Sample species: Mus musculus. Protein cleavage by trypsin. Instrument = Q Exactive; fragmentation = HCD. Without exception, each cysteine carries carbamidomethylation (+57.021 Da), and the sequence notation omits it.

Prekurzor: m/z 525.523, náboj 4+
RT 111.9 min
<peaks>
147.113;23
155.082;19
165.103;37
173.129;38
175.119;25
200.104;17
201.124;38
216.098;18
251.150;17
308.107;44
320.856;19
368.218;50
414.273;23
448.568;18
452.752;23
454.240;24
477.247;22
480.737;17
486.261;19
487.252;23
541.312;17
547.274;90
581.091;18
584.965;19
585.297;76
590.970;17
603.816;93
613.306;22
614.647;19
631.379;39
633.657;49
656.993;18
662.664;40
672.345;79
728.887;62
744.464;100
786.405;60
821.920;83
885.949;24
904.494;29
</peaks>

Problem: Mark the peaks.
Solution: 175.119 -> y1; 368.218 -> y6++; 454.240 -> y8++; 547.274 -> y10++; 603.816 -> y11++; 672.345 -> y12++; 448.568 -> y12+++; 728.887 -> y13++; 486.261 -> y13+++; 786.405 -> y14++; 821.920 -> y15++; 885.949 -> y16++; 590.970 -> y16+++; 614.647 -> y17+++; 633.657 -> y18+++; 662.664 -> y19+++; 201.124 -> b2; 173.129 -> a2; 200.104 -> int. AQ; 216.098 -> int. SGA; 251.150 -> int. LH

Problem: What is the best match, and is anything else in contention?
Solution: LSGAQADLHIGEGDSIRFGR
P(correct): 0.99

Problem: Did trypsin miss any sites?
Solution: 1; cleavage was missed after R17.

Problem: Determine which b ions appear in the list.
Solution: b2.

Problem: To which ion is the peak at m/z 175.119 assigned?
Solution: The annotation at m/z 175.119 is y1, which stands for the last residue (R), charge 1+.

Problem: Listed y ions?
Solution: y1, y6, y8, y10, y11, y12, y13, y14, y15, y16, y17, y18 and y19.